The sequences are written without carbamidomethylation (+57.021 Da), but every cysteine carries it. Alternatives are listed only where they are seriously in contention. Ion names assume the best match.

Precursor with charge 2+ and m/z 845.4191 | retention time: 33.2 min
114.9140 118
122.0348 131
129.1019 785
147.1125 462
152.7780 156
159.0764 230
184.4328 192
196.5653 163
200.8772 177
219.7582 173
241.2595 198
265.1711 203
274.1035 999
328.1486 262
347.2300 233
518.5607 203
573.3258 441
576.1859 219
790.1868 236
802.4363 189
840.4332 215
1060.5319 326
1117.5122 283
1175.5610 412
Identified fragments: 147.1125 = y1; 347.2300 = y3; 573.3258 = y5; 1060.5319 = y10; 1175.5610 = y11; 159.0764 = b2; 274.1035 = b3; 1117.5122 = b11; 129.1019 = y1-H2O; 328.1486 = internal PET
ID: TGDLKDGYN(-17.03)GLPETVK (0.70) / other (0.30)
Precursor neutral mass: 1688.824 Da

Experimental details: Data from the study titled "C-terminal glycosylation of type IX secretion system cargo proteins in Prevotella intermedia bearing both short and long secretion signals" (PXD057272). Sample from Prevotella intermedia ATCC 25611 = DSM 20706. Conditions of this sample: strain: ATCC 25611; medium: brain-heart infusion and tryptic soy broth with hemin, vitamin K and cysteine; time: 24 h growth. The sample was digested using trypsin. Spectra from Orbitrap Fusion Lumos.